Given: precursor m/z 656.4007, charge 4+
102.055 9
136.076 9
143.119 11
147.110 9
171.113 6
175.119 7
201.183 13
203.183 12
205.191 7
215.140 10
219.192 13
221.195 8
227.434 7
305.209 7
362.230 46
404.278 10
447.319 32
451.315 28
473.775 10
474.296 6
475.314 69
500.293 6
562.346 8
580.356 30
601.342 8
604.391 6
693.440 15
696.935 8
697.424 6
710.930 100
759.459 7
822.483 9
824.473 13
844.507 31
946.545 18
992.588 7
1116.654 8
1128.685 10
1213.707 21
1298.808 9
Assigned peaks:
m/z 451.315: y1
m/z 580.356: y2
m/z 693.440: y3
m/z 822.483: y4
m/z 992.588: y6
m/z 362.230: b1
m/z 475.314: b2
m/z 710.930: b11++
m/z 759.459: b12++
m/z 844.507: b14++
m/z 562.346: y2-H2O
m/z 447.319: a2
m/z 143.119: internal-LG-CO
m/z 171.113: internal-LG
m/z 102.055: Imm-E
m/z 305.209: tag ion
Interpretation: [+304.2054]-GIPPLSLRPANPLGIEIEK[+304.2054]
Probability: 99%
Runners-up: none
Mods: an iTRAQ 8-plex tag on the N-terminus and an iTRAQ 8-plex tag on K19
Theoretical neutral mass: 2621.5730 Da
Error: +0.3 ppm
Bonds covered: 10 of 18
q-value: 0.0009
Measured neutral mass: 2621.574 Da
Order not fixed by the main ion series: P3-N11

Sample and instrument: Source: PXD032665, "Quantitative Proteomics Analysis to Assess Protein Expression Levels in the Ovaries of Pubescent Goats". The biological material was derived from Capra hircus. Recorded for this sample: strain: Anhui white goat; material: ovary; itraq mix: prepubertal and pubertal ovaries. The sample was digested using trypsin. Data were collected on Q Exactive HF.